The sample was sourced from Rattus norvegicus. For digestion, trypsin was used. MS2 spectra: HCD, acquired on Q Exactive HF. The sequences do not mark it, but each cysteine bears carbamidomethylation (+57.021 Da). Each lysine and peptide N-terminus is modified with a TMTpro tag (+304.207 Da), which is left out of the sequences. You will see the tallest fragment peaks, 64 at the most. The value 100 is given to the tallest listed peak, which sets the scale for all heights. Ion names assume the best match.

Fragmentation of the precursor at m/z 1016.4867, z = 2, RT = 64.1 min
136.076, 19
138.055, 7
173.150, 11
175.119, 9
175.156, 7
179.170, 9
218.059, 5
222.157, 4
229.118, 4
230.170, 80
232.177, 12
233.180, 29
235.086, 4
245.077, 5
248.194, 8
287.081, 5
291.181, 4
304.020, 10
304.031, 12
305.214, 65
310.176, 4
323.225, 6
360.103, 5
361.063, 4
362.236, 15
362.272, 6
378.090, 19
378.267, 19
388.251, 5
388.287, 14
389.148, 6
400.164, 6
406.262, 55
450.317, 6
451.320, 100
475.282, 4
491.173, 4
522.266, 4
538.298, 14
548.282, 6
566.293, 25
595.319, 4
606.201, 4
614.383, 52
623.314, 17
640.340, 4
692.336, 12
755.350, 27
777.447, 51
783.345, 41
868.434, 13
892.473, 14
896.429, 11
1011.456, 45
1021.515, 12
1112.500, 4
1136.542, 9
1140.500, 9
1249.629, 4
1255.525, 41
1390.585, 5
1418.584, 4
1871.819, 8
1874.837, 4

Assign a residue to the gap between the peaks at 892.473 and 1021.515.
The interval measures 129.042 and matches glutamate (E), residue mass 129.043.

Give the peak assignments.
y1+ at 451.320, y2+ at 614.383, y3+ at 777.447, y4+ at 892.473, y5+ at 1021.515, y6+ at 1136.542, y7+ at 1249.629, b1+ at 406.262, b2+ at 566.293, b3+ at 623.314, b4+ at 783.345, b5+ at 896.429, b6+ at 1011.456, b7+ at 1140.500, b8+ at 1255.525, b9+ at 1418.584, b2-H2O+ at 548.282, a1+ at 378.267, a2+ at 538.298, a3+ at 595.319, a4+ at 755.350, a5+ at 868.434, a7+ at 1112.500, a9+ at 1390.585, internal-CG at 218.059, internal-LD at 229.118, internal-DE at 245.077, internal-DED at 360.103, internal-CGC at 378.090, internal-CLD at 389.148, internal-CGCL at 491.173, imm. Y at 136.076, tag ion at 305.214

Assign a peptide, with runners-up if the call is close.
TCGCLDEDYYK, probability 99%